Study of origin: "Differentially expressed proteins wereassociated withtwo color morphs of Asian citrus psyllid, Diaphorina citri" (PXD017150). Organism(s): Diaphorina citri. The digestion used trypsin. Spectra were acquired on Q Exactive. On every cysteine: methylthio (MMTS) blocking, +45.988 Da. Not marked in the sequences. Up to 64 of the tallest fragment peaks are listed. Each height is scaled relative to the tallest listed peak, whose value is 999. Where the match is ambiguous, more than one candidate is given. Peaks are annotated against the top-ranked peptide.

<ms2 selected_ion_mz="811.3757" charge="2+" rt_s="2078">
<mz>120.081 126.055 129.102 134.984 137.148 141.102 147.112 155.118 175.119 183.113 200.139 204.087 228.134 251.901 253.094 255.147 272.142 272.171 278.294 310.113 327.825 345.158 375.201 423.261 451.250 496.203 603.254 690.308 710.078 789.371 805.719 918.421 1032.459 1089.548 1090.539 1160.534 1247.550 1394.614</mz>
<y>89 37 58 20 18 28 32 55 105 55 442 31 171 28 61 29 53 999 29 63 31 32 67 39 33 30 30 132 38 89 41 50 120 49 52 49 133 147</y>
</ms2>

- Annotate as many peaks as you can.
  y2	272.171
a2	200.139
b2	228.134
y12	1394.614
y11	1247.550
y6	690.308
y9	1032.459
y1	175.119
y7	789.371
F immonium	120.081
b3	375.201
y8	918.421
y10	1160.534
y2-NH3	255.147

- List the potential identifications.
  NIFSQNEVSESDPR
Match probability: 99%

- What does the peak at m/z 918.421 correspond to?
  The peak at m/z 918.421 is y8: the last 8 residues (EVSESDPR), charge 1+.

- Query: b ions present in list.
  b2 and b3.

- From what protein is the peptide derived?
  Succinyl-CoA synthetase beta chain (LOC103514852, A0A1S3DC67), residues 153 to 166.